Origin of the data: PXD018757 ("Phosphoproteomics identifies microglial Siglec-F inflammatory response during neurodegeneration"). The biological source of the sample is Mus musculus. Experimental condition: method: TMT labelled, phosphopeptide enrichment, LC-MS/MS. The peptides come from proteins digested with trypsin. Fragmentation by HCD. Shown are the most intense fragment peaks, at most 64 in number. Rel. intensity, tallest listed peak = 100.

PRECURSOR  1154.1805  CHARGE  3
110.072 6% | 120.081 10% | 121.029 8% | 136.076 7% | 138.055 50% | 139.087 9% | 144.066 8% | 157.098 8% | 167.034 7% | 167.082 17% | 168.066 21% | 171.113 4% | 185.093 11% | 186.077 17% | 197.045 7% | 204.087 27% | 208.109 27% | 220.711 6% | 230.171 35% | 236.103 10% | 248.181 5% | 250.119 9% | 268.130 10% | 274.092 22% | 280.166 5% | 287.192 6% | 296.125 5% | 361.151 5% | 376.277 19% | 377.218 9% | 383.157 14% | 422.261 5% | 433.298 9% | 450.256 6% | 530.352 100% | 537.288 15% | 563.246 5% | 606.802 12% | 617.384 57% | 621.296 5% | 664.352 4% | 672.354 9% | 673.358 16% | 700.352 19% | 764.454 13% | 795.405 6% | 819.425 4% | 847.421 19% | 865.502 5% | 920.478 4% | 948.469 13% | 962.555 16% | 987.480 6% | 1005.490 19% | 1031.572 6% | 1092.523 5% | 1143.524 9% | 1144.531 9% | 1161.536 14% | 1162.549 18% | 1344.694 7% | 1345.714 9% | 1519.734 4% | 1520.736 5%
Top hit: [+229.1629]-GYSYFTGSS[+79.9663]PPLS[+79.9663]PSTPSES[+79.9663]PTFSPGK[+229.1629]
Match probability: 80%
Competing matches: [+229.1629]-GYSYFTGSS[+79.9663]PPLS[+79.9663]PST[+79.9663]PSESPTFSPGK[+229.1629] - 5%
Localization is not certain.
Precursor neutral mass: 3459.520 Da
Peak annotations for the leading candidate: {"y1": 376.277, "y2": 433.298, "y3": 530.352, "y4": 617.384, "y5": 764.454, "y6": 865.502, "y7": 962.555, "b1": 287.192, "b2": 450.256, "b3": 537.288, "b4": 700.352, "b5": 847.421, "b6": 948.469, "b7": 1005.490, "b8": 1092.523, "y8-H3PO4": 1031.572, "y11-H3PO4": 1344.694, "b7-H2O": 987.480, "b9-H3PO4": 1161.536, "a2": 422.261, "a4": 672.354, "a5": 819.425, "a6": 920.478, "PS-CO internal": 157.098, "PS-H2O internal": 167.082, "PS internal": 185.093, "imm(F)": 120.081, "imm(Y)": 136.076, "whole tag": 230.171, "b9-H3PO4 M+1": 1162.549}